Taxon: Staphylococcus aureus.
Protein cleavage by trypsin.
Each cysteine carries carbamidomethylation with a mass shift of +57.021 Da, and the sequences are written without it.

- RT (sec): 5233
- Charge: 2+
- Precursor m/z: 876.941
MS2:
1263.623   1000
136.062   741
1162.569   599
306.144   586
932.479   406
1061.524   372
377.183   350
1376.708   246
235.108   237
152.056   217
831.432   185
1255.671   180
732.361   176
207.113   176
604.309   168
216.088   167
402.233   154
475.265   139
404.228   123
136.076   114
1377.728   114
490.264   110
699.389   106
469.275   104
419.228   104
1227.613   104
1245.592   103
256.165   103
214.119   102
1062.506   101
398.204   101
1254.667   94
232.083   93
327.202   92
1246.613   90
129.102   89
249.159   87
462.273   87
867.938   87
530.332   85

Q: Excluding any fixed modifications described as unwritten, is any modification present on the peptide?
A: No modification to report.

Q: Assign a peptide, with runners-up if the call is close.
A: AYAALTTETVQEAQTR
Reliability: firm, 99%

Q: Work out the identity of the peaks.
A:
y(3)	404.228
y(4)	475.265
y(5)	604.309
y(6)	732.361
y(7)	831.432
y(8)	932.479
y(9)	1061.524
y(10)	1162.569
y(11)	1263.623
y(12)	1376.708
b(2)	235.108
b(3)	306.144
b(4)	377.183
b(5)	490.264
y(11)-H2O	1245.592
y(11)-NH3	1246.613
a(2)	207.113
a(5)	462.273
precursor-H2O^2	867.938
int(AAL)	256.165
int(YAAL)	419.228
imm(Y)	136.076

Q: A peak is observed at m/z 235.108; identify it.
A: m/z 235.108, ion b(2), the first 2 residues (AY), charge 1+.